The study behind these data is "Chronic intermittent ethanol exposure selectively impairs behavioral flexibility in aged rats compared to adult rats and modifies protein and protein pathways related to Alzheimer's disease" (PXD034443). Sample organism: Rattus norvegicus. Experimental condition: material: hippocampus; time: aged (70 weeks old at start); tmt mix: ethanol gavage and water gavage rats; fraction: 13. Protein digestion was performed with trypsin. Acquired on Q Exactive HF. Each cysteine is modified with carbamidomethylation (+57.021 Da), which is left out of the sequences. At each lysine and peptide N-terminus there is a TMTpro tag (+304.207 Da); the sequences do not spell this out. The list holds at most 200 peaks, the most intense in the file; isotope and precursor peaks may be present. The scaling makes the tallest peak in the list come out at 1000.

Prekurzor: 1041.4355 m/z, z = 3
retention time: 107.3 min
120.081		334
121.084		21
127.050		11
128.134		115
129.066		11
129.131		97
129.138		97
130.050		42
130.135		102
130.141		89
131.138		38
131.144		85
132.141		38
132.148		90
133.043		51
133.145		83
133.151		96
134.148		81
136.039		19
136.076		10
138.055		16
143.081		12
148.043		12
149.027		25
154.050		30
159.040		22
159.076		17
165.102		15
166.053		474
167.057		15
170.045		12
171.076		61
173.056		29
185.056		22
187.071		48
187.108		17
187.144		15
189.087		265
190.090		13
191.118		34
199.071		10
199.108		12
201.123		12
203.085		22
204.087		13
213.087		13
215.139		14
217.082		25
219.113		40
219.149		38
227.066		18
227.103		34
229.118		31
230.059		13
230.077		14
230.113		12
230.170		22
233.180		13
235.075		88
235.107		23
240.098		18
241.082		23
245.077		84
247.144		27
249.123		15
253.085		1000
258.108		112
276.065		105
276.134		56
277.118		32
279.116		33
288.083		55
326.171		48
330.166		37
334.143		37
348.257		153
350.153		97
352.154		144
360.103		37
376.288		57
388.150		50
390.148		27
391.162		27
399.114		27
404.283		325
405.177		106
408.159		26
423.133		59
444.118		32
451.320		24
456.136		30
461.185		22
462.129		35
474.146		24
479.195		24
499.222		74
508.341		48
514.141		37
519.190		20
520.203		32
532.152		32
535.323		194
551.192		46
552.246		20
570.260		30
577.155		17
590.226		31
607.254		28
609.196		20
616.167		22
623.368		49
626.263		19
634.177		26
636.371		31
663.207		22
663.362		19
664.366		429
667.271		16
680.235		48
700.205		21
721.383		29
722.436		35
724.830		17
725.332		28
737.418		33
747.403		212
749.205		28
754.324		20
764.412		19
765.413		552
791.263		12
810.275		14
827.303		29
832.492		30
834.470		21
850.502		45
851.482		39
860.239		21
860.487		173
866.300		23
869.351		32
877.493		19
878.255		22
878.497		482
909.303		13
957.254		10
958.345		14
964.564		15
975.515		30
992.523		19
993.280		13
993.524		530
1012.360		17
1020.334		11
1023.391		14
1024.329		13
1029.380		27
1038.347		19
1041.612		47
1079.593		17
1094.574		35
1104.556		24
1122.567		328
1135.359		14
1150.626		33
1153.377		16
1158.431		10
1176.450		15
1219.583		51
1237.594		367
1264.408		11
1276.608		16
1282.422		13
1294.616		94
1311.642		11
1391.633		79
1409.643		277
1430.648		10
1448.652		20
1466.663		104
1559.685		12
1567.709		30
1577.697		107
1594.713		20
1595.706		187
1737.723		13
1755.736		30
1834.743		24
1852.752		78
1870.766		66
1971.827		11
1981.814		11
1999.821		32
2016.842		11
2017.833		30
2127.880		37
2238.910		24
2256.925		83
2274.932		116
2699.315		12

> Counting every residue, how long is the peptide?
Residue count: 24.

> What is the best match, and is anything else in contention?
VMETLDEDGDGECDFQEFMAFVSM[+15.9949], firm, 99%

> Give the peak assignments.
- 253.09: y2
- 765.41: b4
- 993.52: b6
- 878.50: b5
- 166.05: y1
- 664.37: b3
- 1237.59: b8
- 120.08: F immonium
- 1122.57: b7
- 404.28: b1
- 1409.64: b10
- 189.09: y2-CH4SO
- 747.40: b4-H2O
- 535.32: b2
- 1595.71: b12
- 860.49: b5-H2O
- 352.15: y3
- 2274.93: b17
- 128.13: tag reporter
- 258.11: QE internal
- 1577.70: b12-H2O
- 405.18: FQE internal
- 276.07: CD internal
- 1466.66: b11
- 130.14: tag reporter
- 350.15: FMA internal
- 129.13: tag reporter
- 129.14: tag reporter
- 133.15: tag reporter
- 1294.62: b9
- 132.15: tag reporter
- 130.14: tag reporter
- 235.08: y2-H2O
- 131.14: tag reporter
- 245.08: DE internal
- 133.15: tag reporter
- 2256.93: b17-H2O
- 134.15: tag reporter
- 1391.63: b10-H2O
- 1852.75: b14-H2O
- 499.22: y4
- 1870.77: b14
- 423.13: CDF internal
- 376.29: a1
- 276.13: FQ internal
- 288.08: DGD internal
- 133.04: C(cam) immonium
- 1219.58: b8-H2O
- 187.07: GE internal
- 551.19: CDFQ internal
- 850.50: a5
- 219.11: AF internal
- 131.14: tag reporter
- 132.14: tag reporter
- 219.15: FV-CO internal
- 330.17: TLD internal
- 360.10: DED internal
- 334.14: y3-H2O
- 2127.88: b16-H2O
- 1094.57: a7
- 462.13: DGEC internal
- 191.12: AF-CO internal
- 279.12: FM internal
- 737.42: a4
- 520.20: DFQE internal
- 277.12: EF internal
- 1999.82: b15-H2O
- 229.12: LD internal
- 636.37: a3
- 1567.71: a12
- 570.26: y5
- 975.52: b6-H2O
- 1755.74: b13
- 2017.83: b15
- 173.06: DG internal
- 391.16: DFQ internal
- 247.14: FV internal
- 390.15: EFM-H2O internal
- 408.16: EFM internal
- 217.08: DE-CO internal
- 1104.56: b7-H2O
- 479.20: EFMA internal
- 203.09: MA internal
- 121.08: F immonium M+1
- 1448.65: b11-H2O
- 552.25: y5-H2O
- 227.07: DE-H2O internal
- 240.10: QE-H2O internal
- 159.08: GE-CO internal
- 187.11: VS internal
- 1276.61: b9-H2O
- 249.12: EF-CO internal
- 187.14: TL-CO internal
- 167.06: y1 M+1
- 215.14: TL internal
- 230.08: GDG internal
- 190.09: y2-CH4SO M+1
- 1737.72: b13-H2O
- 201.12: LD-CO internal
- 230.11: QE-CO internal
- 148.04: y1-H2O

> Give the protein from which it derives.
Protein S100-B (S100b, P04631), residues 57 to 80.

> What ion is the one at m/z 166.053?
The ion at m/z 166.053 is y1, corresponding to the last residue (M), charge 1+.

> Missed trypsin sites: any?
No, none.

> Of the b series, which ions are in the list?
b1, b2, b3, b4, b5, b6, b7, b8, b9, b10, b11, b12, b13, b14, b15 and b17.